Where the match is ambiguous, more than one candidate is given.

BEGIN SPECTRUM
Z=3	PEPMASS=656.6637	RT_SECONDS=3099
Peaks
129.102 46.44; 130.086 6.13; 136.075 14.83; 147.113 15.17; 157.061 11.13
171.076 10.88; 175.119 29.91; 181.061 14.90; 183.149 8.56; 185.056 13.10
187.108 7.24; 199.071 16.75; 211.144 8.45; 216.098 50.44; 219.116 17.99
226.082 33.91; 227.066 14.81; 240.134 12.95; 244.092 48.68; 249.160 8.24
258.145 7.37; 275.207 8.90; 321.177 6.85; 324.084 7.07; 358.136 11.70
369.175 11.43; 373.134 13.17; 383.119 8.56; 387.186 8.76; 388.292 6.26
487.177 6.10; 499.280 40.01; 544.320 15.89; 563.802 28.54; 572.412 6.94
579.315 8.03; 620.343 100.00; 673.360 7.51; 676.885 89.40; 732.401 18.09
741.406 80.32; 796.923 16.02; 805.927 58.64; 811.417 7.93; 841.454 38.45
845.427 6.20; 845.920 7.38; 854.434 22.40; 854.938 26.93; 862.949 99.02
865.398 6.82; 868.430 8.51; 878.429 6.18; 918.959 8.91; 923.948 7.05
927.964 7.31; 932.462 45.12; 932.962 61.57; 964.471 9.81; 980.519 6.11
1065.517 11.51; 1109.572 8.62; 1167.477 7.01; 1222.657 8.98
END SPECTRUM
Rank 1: NENEEILERPAQ[Deamidated]LANAR
Posterior probability: 0.99
PTMs: deamidation on Q12
Calculated mass: 1966.9708 Da
Explained intensity: 65%
Bonds covered: 11 of 16
Species: Homo sapiens
Neutral mass: 1966.969 Da
Residues whose order the peaks leave open: N1-E2, P10-A11, L13-A16
Marked peaks: 620.343 (y(11)²⁺), 862.949 (y(15)²⁺), 676.885 (y(12)²⁺), 741.406 (y(13)²⁺), 805.927 (y(14)²⁺), 216.098 (a(2)), 244.092 (b(2)), 499.280 (y(9)²⁺), 841.454 (y(8)), 226.082 (b(2)-H2O), 175.119 (y(1)), 563.802 (y(10)²⁺), 854.938 (y(15)-NH3²⁺ 13C), 854.434 (y(15)-NH3²⁺), 732.401 (y(13)-H2O²⁺), 796.923 (y(14)-H2O²⁺), 544.320 (y(5)), 227.066 (b(2)-NH3), 373.134 (int ENE), 358.136 (b(3)), 1222.657 (y(11)-NH3), 918.959 (y(16)-NH3²⁺), 1109.572 (y(10)-NH3), 673.360 (y(6)), 980.519 (y(9)-NH3), 487.177 (b(4))

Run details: The sample was obtained from Homo sapiens. The sample: clinical group: histologically normal; time: adult; material: prostate; extract: basic reversed-phase peptide fractionation; method: basic reversed-phase fractionation, LTQ Orbitrap Elite; fraction: 20. Protease used: trypsin. The technique used to fragment the peptides was HCD.